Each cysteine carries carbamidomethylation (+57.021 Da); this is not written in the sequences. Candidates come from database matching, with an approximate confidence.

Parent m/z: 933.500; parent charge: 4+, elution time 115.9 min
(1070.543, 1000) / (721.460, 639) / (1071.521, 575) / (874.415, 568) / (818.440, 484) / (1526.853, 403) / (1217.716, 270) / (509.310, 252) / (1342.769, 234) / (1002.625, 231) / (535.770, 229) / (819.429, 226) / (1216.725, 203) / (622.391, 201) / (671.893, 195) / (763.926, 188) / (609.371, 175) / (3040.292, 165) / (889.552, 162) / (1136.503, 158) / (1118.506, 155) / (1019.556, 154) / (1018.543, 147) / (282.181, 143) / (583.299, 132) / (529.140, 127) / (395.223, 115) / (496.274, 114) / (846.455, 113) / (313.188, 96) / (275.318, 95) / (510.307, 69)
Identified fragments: 583.30 y4+, 874.42 y6+ +YQ, 1070.54 y8+ +PV, 535.77 y8++, 509.31 b5+, 721.46 b7+ +VL, 889.55 b9+ +PA, 1002.63 b10+ +L, 1216.73 b12+ +VD, 282.18 internal-PLA, 313.19 internal-LAQ, 496.27 internal-PALVD, 622.39 internal-PLAQVL
Assignment: VPLAQVLPALVDLLPLKEDYEENTPVYQCIYK (highly likely, 90%)
PTMs: only the fixed ones | Elemental formula: C173H272N38O51S | Monoisotopic mass: 3729.9579 Da | Explained intensity: 50% | Cleavages seen: 8 of 31 | Stretches of unproven order: V1-Q5, V6-L7, P8-A9, V11-D12, L13-T24, P25-V26, Y27-Q28, C29-K32

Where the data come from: Sample source (organism): Sordaria macrospora. Mycelium ground in liquid nitrogen, buffer extraction, ethanol precipitation, trypsin or GluC digestion; fractionated peptides on Ultimate 3000 nanoLC with Q Exactive HF, or unfractionated on Orbitrap Fusion Lumos for label-free quantification and PRM; PEAKS searches. The sample: strain: R19027 (wild type); genotype: wild type; genome: PRJNA391581; material: mycelium; time: 7 days; medium: BMM liquid medium; method: trypsin digestion, pH 8. Proteins were digested with trypsin.